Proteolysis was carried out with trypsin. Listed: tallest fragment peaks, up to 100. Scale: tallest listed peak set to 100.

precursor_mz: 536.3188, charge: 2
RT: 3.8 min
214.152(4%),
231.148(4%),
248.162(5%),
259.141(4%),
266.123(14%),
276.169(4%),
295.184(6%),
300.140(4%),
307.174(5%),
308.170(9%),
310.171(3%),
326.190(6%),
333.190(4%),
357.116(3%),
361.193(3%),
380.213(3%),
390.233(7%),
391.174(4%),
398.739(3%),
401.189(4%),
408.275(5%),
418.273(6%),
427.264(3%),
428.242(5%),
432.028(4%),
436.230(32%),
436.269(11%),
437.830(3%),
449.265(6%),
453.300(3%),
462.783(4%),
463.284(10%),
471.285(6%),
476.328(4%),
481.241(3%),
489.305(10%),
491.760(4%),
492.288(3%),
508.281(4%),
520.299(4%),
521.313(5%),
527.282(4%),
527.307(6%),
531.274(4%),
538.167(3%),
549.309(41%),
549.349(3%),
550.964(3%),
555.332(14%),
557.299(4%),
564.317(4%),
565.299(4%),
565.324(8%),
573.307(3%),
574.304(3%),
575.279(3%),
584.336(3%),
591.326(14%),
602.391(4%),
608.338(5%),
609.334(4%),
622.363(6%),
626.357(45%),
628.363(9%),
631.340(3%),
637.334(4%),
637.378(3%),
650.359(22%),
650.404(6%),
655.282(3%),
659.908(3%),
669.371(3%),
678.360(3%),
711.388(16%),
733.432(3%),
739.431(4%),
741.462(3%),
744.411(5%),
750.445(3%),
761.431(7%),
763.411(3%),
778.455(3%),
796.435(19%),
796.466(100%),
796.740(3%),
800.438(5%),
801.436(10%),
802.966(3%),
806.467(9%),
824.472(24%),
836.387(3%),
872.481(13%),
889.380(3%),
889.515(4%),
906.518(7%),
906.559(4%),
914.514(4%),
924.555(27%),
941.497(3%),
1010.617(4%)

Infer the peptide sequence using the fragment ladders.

Precursor m/z 536.3188, charge 2+, neutral mass 1070.623 Da.

y-ion ladder, read starting at the C-terminus, from H2O plus a proton (19.018):
y2 248.162: +229.144 = a gap that could be K + T
y4 489.305: +241.143 = a gap that could be L/I + Q
y5 626.357: +137.052 = H
y6 739.431: +113.074 = L/I
y7 796.466: +57.035 = G
y8 924.555: +128.089 = K
From: last y ion; to: whole peptide (MH+); difference: 147.08 = F

b ladder, read from the N-terminal end, beginning with a proton (1.007):
b2 276.169: +275.162 = a gap that could be F + K
b3 333.190: +57.021 = G
b(n) 711.388: +378.198 = residues left unassigned
b(n) 824.472: +113.084 = L/I
Step from the final b ion to the whole peptide (MH+ - H2O): 229.15 = a gap that could be K + T

The complement of y 489.305 lies 128.06 from b 711.388: Q

Result: FKGLHQL[gap 229.144], incomplete where a mass is shown. Leu and Ile weigh the same, so both are written L.

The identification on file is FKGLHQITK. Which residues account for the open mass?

229.144: TK, 229.143 by calculation
Calculated mass 1070.624 Da; observed 1070.623 Da.

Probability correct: 99%
Fragment annotation: 248.16 = y2 | 489.31 = y4 | 626.36 = y5 | 739.43 = y6 | 796.47 = y7 | 398.74 = y7^2 | 924.56 = y8 | 462.78 = y8^2 | 276.17 = b2 | 333.19 = b3 | 711.39 = b6 | 824.47 = b7 | 471.29 = y4-H2O | 608.34 = y5-H2O | 609.33 = y5-NH3 | 778.46 = y7-H2O | 906.56 = y8-H2O | 259.14 = b2-NH3 | 565.32 = b5-H2O | 806.47 = b7-H2O | 527.31 = p-H2O^2 | 308.17 = GLH internal | 436.23 = GLHQ internal | 492.29 = LHQI internal